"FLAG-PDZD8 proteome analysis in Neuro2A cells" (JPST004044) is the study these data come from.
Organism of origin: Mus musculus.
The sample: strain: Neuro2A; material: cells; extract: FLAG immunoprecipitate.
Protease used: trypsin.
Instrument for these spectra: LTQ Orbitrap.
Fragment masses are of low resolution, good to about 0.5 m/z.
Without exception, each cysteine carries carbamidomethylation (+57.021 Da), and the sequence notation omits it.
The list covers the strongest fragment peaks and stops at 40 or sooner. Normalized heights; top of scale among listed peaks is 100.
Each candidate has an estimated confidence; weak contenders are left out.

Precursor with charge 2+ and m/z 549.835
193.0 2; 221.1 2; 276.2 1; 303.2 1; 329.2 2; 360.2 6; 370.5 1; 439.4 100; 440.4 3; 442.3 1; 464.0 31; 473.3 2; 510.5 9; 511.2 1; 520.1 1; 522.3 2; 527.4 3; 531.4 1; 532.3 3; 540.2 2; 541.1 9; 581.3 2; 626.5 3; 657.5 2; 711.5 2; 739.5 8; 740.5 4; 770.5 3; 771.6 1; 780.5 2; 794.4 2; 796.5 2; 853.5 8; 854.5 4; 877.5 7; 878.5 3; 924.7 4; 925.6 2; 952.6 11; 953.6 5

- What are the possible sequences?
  {"GDRLIAIGGVK": "high"}

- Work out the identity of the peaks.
  m/z 303.2: y3
m/z 360.2: y4
m/z 442.3: b4
m/z 464.0: y9++
m/z 473.3: y5
m/z 541.1: precursor-H2O++
m/z 626.5: b6
m/z 657.5: y7
m/z 739.5: b7
m/z 740.5: b7 isotope
m/z 770.5: y8
m/z 771.6: y8 isotope
m/z 796.5: b8
m/z 853.5: b9
m/z 854.5: b9 isotope
m/z 924.7: a10
m/z 952.6: b10
m/z 953.6: b10 isotope

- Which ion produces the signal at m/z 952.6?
  Ion: b10. m/z: 952.6. Corresponds to the first 10 residues (GDRLIAIGGV), charge 1+.

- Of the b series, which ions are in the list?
  b4, b6, b7, b8, b9 and b10.

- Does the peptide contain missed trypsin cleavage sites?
  Yes, 1: after R3.